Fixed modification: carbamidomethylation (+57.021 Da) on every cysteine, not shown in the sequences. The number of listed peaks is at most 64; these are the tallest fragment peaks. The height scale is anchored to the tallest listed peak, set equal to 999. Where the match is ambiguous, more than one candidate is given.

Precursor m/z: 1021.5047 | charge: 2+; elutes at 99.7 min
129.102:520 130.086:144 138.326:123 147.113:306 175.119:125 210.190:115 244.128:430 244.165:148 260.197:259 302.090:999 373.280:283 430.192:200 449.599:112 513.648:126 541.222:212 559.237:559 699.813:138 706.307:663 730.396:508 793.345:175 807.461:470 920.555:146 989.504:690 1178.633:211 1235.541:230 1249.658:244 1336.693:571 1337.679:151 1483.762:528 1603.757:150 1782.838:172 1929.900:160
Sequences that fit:
1) GEDKEFSAEEISSM[Oxidation]ILIK [99%]
Mods: oxidation on M14
Share of listed intensity explained: 71%
Backbone bonds with an ion: 10 of 17
Observed mass: 2040.995 Da
Fragment matches: {"147.113": "y(1)", "260.197": "y(2)", "373.280": "y(3)", "807.461": "y(7)", "920.555": "y(8)", "1178.633": "y(10)", "1249.658": "y(11)", "1336.693": "y(12)", "1483.762": "y(13)", "430.192": "b(4)", "559.237": "b(5)", "706.307": "b(6)", "793.345": "b(7)", "1235.541": "b(11)", "1782.838": "b(16)", "129.102": "y(1)-H2O", "130.086": "y(1)-NH3", "541.222": "b(5)-H2O", "989.504": "precursor-CH4SO²⁺", "244.128": "int(DK)"}

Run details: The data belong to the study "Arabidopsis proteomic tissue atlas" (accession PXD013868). Organism(s): Arabidopsis thaliana. Cleavage enzyme: trypsin. Fragmentation: HCD; instrument: Q Exactive HF.